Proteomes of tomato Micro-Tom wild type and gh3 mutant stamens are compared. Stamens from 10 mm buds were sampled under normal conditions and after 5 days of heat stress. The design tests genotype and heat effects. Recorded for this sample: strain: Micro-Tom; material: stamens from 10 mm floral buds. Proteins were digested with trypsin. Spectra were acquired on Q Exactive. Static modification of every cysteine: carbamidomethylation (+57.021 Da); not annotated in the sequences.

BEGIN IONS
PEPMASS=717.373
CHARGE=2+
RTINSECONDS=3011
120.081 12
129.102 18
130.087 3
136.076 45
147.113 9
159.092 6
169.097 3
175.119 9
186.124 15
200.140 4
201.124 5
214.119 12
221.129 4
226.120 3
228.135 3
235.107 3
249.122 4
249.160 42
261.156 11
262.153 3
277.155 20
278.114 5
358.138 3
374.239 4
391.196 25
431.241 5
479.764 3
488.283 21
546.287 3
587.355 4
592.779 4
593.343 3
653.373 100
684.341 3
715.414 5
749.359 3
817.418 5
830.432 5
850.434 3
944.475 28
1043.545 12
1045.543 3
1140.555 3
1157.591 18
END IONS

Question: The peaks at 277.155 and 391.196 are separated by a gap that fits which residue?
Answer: Subtraction gives 114.041, which matches the residue mass of asparagine (N) (114.043).

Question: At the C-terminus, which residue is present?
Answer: Lysine, K.

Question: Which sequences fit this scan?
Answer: LYNVNDQVNLNK [99%]

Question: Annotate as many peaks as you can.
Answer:
147.113	y_1
261.156	y_2
374.239	y_3
488.283	y_4
587.355	y_5
715.414	y_6
830.432	y_7
944.475	y_8
1043.545	y_9
1157.591	y_10
277.155	b_2
391.196	b_3
129.102	y_1-H2O
130.087	y_1-NH3
1140.555	y_10-NH3
249.160	a_2
186.124	int(NV-CO)
200.140	int(QV-CO)
214.119	int(NV)
228.135	int(QV)
278.114	int(YN)
358.138	int(NDQ)
136.076	imm. Y

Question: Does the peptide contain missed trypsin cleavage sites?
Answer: There are none.